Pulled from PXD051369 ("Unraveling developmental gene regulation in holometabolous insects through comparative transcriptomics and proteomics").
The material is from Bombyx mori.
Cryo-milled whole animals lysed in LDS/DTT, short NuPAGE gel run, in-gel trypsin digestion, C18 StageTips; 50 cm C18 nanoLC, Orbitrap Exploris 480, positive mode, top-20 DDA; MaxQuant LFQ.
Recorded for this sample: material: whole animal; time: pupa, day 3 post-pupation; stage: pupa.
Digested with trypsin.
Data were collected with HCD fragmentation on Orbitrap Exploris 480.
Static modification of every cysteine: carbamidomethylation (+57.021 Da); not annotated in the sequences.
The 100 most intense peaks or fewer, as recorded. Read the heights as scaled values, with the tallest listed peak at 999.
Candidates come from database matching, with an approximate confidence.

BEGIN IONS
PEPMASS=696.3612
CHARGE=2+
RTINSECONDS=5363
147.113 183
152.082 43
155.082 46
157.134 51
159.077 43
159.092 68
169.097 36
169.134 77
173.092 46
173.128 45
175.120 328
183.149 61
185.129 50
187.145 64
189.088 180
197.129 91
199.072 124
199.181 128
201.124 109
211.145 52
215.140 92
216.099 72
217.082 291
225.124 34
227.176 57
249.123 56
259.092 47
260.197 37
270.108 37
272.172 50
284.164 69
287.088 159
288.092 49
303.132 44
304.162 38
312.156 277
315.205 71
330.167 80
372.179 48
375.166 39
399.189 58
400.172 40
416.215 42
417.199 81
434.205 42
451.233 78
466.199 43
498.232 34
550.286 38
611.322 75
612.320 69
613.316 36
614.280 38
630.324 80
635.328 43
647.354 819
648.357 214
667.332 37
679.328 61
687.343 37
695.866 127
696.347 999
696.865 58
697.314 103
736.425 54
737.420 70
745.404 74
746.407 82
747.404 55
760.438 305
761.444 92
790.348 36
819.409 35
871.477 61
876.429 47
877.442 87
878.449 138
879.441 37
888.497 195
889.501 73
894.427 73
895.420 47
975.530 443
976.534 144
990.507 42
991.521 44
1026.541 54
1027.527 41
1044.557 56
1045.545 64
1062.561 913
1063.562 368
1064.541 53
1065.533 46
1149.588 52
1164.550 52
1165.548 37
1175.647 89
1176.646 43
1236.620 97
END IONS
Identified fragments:
1062.561 → y9
647.354 → y5
975.530 → y8
1063.562 → y9 13C
175.120 → y1
760.438 → y6
217.082 → b2
312.156 → b3-H2O
648.357 → y5 13C
888.497 → y7
189.088 → a2
976.534 → y8 13C
199.072 → b2-H2O
201.124 → internal IS
215.140 → internal TI
761.444 → y6 13C
197.129 → internal PV
1175.647 → y10
417.199 → b4
630.324 → y5-NH3
330.167 → b3
451.233 → y3
169.134 → internal PV-CO
889.501 → y7 13C
216.099 → internal SQ
187.145 → internal TI-CO
1045.545 → y9-NH3
871.477 → y7-NH3
183.149 → internal LP-CO
399.189 → b4-H2O
1044.557 → y9-H2O
211.145 → internal LP
173.128 → internal IS-CO
303.132 → internal SSQ
1176.646 → y10 13C
416.215 → internal ISSQ
434.205 → y3-NH3
614.280 → b6-H2O
304.162 → y2
Ranking:
#1 DTISSQLPVFER, 99%
Chemical formula: C61H98N16O21
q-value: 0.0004
Source protein: TOG domain-containing protein (A0A8R2LZP2)
Location: 1277-1288
Species: Bombyx mori
Residues whose order the peaks leave open: D1-T2, P8-V9